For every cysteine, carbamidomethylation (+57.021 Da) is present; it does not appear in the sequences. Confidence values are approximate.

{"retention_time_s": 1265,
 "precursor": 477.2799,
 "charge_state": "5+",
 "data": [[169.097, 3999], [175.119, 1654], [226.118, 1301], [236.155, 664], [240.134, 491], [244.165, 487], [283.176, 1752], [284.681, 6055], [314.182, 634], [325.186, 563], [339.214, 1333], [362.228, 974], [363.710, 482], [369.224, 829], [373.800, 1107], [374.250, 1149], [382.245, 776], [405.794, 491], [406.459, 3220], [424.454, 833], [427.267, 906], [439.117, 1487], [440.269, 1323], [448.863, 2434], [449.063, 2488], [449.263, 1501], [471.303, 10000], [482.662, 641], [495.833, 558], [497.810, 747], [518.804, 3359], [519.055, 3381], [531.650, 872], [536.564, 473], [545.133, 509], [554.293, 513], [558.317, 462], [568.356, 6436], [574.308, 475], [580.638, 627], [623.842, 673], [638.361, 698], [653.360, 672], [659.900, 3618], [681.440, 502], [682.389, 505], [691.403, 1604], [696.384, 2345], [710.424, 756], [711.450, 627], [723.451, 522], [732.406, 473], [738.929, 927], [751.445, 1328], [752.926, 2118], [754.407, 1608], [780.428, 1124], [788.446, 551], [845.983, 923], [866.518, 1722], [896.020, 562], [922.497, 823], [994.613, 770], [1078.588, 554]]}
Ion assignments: y1 +R = 175.119 | y3 +AK = 374.250 | y4 +P = 471.303 | y4²⁺ = 236.155 | y5 +P = 568.356 | y5²⁺ = 284.681 | y6 +L = 681.440 | y9 +GGA = 866.518 | y10 +K = 994.613 | y10²⁺ = 497.810 | y13²⁺ +PQV = 659.900 | y13³⁺ = 440.269 | y14²⁺ +T = 710.424 | y17²⁺ +GDV = 845.983 | y21³⁺ = 691.403 | y23⁵⁺ +PA = 448.863 | b3 +AAP = 240.134 | y15-NH3²⁺ = 751.445 | b9-NH3 = 732.406 | int(AP) = 169.097 | int(PQ) = 226.118 | int(PGK) = 283.176 | int(KGGA) = 314.182 | int(PQV) = 325.186 | int(PGKV) = 382.245 | int(PGKVGD) = 554.293 | y23⁵⁺ 13C = 449.063 | y23⁵⁺ 13C2 = 449.263
Top hit: AAPAPGKVGDVTPQVKGGALPPAKR 0.99
Chemical formula: C106H180N32O30
Theoretical neutral mass: 2381.3543 Da
Mass error: +3.7 ppm
Cleavages seen: 13 of 24
Precursor neutral mass: 2381.363 Da
Order not shown by the fragments: P5-V8, G9-V11, P13-V15, G17-A19, A23-K24

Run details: Organism: Homo sapiens. Sample details: strain: HEK293T; material: cells. Enzyme: trypsin. Fragmentation type: HCD.